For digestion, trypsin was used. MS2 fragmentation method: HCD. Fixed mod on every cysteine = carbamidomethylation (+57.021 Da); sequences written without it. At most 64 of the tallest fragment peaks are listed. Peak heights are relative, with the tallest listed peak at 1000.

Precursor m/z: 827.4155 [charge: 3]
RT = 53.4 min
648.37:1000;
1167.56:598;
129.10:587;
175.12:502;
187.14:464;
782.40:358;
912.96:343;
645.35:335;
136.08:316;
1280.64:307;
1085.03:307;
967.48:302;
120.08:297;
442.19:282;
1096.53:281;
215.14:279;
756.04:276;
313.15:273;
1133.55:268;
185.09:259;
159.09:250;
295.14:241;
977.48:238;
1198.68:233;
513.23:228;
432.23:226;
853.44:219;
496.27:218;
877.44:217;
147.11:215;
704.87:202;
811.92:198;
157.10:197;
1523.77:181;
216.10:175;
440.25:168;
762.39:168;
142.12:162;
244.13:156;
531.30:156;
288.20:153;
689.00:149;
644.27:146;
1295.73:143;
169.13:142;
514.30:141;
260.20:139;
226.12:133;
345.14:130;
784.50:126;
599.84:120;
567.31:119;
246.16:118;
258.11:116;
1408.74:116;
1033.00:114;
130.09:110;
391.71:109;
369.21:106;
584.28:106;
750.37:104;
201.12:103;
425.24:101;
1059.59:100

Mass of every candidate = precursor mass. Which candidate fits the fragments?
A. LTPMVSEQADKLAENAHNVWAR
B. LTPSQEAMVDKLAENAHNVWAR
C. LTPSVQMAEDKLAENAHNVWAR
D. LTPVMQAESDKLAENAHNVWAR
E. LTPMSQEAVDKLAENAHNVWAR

The peptide is LTPSQEAMVDKLAENAHNVWAR (B). Matched b and y ions per candidate: 20 for A, 24 for B, 20 for C, 20 for D and 21 for E.

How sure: confident
Peak assignments: 157.10 (int PS-CO), 159.09 (imm. W), 175.12 (y1+), 185.09 (int PS), 187.14 (a2+), 215.14 (b2+), 216.10 (int SQ), 244.13 (int DK), 246.16 (y2+), 258.11 (int QE), 295.14 (int PSQ-H2O), 313.15 (int PSQ), 345.14 (int SQE), 391.71 (y6++), 432.23 (y3+), 442.19 (int PSQE), 513.23 (int PSQEA), 531.30 (y4+), 584.28 (y10++), 644.27 (int PSQEAM), 645.35 (y5+), 704.87 (y12++), 756.04 (y20+++), 762.39 (y13++), 782.40 (y6+), 811.92 (y14++), 853.44 (y7+), 877.44 (y15++), 912.96 (y16++), 967.48 (y8+), 977.48 (y17++), 1033.00 (y18-NH3++), 1085.03 (y19++), 1096.53 (y9+), 1133.55 (y20++), 1167.56 (y10+), 1280.64 (y11+), 1408.74 (y12+), 1523.77 (y13+)